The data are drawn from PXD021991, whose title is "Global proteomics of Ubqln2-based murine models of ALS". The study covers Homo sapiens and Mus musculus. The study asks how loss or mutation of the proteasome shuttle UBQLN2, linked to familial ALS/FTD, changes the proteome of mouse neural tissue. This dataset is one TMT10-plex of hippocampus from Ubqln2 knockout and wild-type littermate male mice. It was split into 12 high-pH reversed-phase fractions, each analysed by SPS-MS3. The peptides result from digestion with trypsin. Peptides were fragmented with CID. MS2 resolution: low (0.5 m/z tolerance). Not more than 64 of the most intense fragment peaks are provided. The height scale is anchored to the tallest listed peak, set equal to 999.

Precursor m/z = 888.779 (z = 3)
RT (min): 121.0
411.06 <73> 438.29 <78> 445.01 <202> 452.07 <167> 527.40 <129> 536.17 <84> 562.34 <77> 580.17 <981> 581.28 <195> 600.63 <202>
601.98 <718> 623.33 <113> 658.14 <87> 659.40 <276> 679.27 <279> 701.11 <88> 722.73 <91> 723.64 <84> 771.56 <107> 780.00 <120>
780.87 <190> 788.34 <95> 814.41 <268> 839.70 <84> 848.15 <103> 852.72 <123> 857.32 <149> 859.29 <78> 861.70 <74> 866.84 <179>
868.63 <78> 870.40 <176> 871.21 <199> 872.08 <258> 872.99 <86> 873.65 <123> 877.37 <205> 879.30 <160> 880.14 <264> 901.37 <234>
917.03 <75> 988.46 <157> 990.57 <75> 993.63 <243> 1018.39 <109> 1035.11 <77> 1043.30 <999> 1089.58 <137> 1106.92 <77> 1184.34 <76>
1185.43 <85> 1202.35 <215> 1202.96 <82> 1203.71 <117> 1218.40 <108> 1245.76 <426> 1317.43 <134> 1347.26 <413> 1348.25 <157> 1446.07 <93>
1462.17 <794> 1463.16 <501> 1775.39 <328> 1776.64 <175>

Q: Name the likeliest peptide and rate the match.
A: (tmt)-LQETLSSTEEDPSEPLVQNYR
P(correct): 99%

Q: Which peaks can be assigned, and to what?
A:
m/z 452.07: y3
m/z 562.34: y4-H2O
m/z 580.17: y4
m/z 581.28: y4 13C
m/z 601.98: y10(2+)
m/z 659.40: y11(2+)
m/z 679.27: y5
m/z 701.11: b4
m/z 722.73: b11-H2O(2+)
m/z 771.56: b12-H2O(2+)
m/z 780.87: b12(2+)
m/z 788.34: y13(2+)
m/z 814.41: b5
m/z 879.30: b14-H2O(2+)
m/z 901.37: b6
m/z 917.03: y16-H2O(2+)
m/z 988.46: b7
m/z 993.63: b16(2+)
m/z 1018.39: y8
m/z 1043.30: b17(2+)
m/z 1089.58: b8
m/z 1106.92: b18(2+)
m/z 1202.35: y10
m/z 1218.40: b9
m/z 1245.76: b20(2+)
m/z 1317.43: y11

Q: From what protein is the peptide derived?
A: Carbonic anhydrase 14 (Ca14, Q9WVT6, Mus musculus), residues 244 to 264.